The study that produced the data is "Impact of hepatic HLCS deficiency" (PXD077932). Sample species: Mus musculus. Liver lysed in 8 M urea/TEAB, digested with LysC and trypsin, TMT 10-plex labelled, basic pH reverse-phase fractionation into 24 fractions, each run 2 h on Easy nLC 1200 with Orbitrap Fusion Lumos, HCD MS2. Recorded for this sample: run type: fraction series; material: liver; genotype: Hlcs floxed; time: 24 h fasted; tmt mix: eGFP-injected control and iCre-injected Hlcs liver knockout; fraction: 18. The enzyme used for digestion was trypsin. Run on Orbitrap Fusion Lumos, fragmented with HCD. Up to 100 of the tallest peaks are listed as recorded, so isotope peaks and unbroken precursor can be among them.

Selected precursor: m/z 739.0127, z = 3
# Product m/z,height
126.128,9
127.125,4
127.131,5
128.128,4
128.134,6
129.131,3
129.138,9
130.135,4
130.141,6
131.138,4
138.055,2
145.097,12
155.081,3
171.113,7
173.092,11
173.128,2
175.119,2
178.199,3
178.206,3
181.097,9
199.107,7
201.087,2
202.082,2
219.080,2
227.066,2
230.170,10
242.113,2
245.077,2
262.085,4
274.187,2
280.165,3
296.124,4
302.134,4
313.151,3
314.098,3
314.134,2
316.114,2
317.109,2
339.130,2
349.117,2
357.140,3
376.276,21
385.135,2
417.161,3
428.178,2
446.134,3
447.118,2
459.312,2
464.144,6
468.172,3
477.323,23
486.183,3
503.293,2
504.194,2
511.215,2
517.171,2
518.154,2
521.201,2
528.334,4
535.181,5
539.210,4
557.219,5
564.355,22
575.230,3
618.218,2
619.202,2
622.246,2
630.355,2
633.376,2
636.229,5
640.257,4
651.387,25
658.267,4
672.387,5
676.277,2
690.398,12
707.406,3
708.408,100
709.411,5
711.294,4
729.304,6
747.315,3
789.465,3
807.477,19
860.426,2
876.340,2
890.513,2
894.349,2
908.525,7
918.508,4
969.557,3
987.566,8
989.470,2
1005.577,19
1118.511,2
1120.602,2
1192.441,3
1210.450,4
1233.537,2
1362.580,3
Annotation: y1 +K(+229.16) (376.276), y2 +T (477.323), y3 +S (564.355), y4 +S (651.387), y5 +G (708.408), y6 +V (807.477), y7 +T (908.525), y8 +P (1005.577), y8^2 (503.293), y9 +D (1120.602), b2 +TA (173.092), b3 +E (302.134), b4 +D (417.161), b5 +S (504.194), b6 +A (575.230), b7 +T (676.277), b8 +A (747.315), b9 +M(+15.99) (894.349), b12 +NSD (1210.450), y2-H2O (459.312), y4-H2O (633.376), y5-H2O (690.398), y6-H2O (789.465), y7-H2O (890.513), y8-H2O (987.566), b2-H2O (155.081), b5-H2O (486.183), b6-H2O (557.219), b7-H2O (658.267), b8-H2O (729.304), b9-H2O (876.340), b12-H2O (1192.441), a2 (145.097), internal PT-CO (171.113), internal PT-H2O (181.097), internal PT (199.107), internal AE (201.087), internal NS (202.082), internal AM(+15.99) (219.080), internal ED-H2O (227.066), internal ED (245.077), internal M(+15.99)N (262.085), internal DPT-H2O (296.124), internal DPT (314.134), internal AED (316.114), internal NSD (317.109), internal M(+15.99)NS (349.117), internal M(+15.99)NSD (464.144), cleaved tag (230.170), reporter (126.128), reporter (127.125), reporter (127.131), reporter (128.128), reporter (128.134), reporter (129.131), reporter (129.138), reporter (130.135), reporter (130.141), reporter (131.138), y5 M+1 (709.411)
Putative peptide: TAEDSATAM(+15.99)NSDPTVGSSTK(+229.16)
How sure: confident, 99%
Precursor error: +0.1 ppm | Explained intensity: 81% | Cleavages seen: 17 of 19 | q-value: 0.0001 | From protein: RNA-binding protein 47 (Rbm47, Q91WT8) | Residues: 2-21 | Species: Mus musculus | Neutral mass: 2214.016 Da | Residues the ladder does not order: T1-A2, N10-S11